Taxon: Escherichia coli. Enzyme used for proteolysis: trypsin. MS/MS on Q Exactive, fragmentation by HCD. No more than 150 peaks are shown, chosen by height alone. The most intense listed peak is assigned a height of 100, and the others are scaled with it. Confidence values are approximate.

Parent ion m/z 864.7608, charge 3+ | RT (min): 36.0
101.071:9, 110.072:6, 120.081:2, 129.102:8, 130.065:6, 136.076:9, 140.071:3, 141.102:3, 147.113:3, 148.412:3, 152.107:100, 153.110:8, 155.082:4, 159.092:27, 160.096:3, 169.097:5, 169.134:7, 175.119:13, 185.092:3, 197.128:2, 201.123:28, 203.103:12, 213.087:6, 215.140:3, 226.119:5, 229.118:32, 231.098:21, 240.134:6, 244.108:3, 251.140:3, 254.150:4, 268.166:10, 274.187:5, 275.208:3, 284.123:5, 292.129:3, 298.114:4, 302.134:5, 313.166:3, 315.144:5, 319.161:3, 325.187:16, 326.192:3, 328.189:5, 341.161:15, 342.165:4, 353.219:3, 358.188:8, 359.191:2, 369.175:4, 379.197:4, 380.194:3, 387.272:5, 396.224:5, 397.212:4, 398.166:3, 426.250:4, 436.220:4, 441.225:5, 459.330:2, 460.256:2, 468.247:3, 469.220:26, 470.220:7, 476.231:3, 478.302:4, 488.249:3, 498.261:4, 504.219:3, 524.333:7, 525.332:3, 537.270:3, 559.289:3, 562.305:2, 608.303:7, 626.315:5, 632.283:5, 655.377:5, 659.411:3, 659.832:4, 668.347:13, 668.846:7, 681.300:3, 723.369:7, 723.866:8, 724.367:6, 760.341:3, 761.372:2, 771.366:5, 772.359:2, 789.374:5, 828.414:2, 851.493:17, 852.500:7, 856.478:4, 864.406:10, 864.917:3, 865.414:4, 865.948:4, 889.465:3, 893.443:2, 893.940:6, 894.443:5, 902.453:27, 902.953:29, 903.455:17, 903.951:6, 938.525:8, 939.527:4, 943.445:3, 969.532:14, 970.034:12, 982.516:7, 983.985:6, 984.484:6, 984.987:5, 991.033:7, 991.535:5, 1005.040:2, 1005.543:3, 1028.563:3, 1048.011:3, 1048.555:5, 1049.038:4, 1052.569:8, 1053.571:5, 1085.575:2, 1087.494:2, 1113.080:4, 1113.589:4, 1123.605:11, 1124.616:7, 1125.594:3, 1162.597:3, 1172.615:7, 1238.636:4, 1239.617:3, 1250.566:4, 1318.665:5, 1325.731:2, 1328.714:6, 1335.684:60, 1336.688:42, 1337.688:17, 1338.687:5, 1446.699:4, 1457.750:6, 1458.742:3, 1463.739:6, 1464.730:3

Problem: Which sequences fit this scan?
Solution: TEAK[+68.0262]GAYPGWQPDANSPVMHLVR
Probability: 99%

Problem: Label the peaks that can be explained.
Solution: [(101.071, "Imm-Q"), (110.072, "Imm-H"), (136.076, "Imm-Y"), (155.082, "PG internal"), (159.092, "Imm-W"), (160.096, "Imm-W 13C"), (169.134, "PV-CO internal"), (175.119, "y1"), (185.092, "SP internal"), (197.128, "PV internal"), (203.103, "a2"), (213.087, "b2-H2O"), (226.119, "QP internal"), (231.098, "b2"), (244.108, "GW internal"), (254.150, "K[+68.0262]G internal"), (268.166, "AK[+68.0262] internal"), (274.187, "y2"), (284.123, "b3-H2O"), (292.129, "GAY internal"), (302.134, "b3"), (315.144, "WQ internal"), (325.187, "AK[+68.0262]G internal"), (326.192, "AK[+68.0262]G internal 13C"), (328.189, "y5++"), (341.161, "PGW internal"), (342.165, "PGW internal 13C"), (387.272, "y3"), (396.224, "AK[+68.0262]GA internal"), (398.166, "PDAN internal"), (426.250, "y7++"), (469.220, "PGWQ internal"), (470.220, "PGWQ internal 13C"), (488.249, "K[+68.0262]GAY internal"), (498.261, "b4"), (524.333, "y4"), (525.332, "y4 13C"), (537.270, "b5-H2O"), (562.305, "y10++"), (608.303, "b6-H2O"), (626.315, "b6"), (655.377, "y5"), (659.832, "y12-NH3++"), (668.347, "y12++"), (668.846, "y12++ 13C"), (681.300, "PGWQPD internal"), (723.369, "y13-H2O++"), (723.866, "y13-NH3++"), (724.367, "y13-NH3++ 13C"), (771.366, "b7-H2O"), (772.359, "b7-NH3"), (789.374, "b7"), (851.493, "y7"), (852.500, "y7 13C"), (893.443, "y16-H2O++"), (893.940, "y16-NH3++"), (894.443, "y16-NH3++ 13C"), (902.453, "y16++"), (902.953, "y16++ 13C"), (903.455, "y16++ 13C2"), (903.951, "y16++ 13C3"), (938.525, "y8"), (939.527, "y8 13C"), (943.445, "b9"), (983.985, "y17++"), (984.484, "y17++ 13C"), (984.987, "y17++ 13C2"), (1048.011, "y19++"), (1052.569, "y9"), (1053.571, "y9 13C"), (1123.605, "y10"), (1124.616, "y10 13C"), (1238.636, "y11"), (1318.665, "y12-NH3"), (1335.684, "y12"), (1336.688, "y12 13C"), (1337.688, "y12 13C2"), (1338.687, "y12 13C3"), (1463.739, "y13"), (1464.730, "y13 13C")]

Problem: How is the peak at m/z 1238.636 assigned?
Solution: m/z 1238.636 is assigned as y11, that is, the last 11 residues (DANSPVMHLVR), charge 1+.

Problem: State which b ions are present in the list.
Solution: b2, b3, b4, b6, b7 and b9.